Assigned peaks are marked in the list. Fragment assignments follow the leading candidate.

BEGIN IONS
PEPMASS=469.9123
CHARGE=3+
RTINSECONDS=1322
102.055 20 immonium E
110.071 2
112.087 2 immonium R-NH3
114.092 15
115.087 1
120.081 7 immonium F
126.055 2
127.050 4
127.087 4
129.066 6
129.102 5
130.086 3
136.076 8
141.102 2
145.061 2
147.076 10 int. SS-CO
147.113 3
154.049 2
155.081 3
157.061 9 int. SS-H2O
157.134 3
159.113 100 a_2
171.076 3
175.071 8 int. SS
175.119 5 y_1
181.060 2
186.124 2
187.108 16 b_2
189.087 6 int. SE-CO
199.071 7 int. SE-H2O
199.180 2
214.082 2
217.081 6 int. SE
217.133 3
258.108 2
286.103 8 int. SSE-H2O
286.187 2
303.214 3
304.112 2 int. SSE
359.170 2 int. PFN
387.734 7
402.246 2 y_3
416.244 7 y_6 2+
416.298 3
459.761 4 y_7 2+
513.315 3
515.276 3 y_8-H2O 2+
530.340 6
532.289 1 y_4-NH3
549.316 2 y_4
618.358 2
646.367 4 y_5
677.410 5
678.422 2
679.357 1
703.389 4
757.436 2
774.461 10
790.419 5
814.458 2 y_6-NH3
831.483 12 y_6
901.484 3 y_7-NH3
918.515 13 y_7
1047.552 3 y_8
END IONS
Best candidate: SVSSESK[+57.0215]PFNLR (medium)
Measured neutral mass: 1406.715 Da

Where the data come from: For digestion, trypsin was used. Ion dissociation was performed by HCD.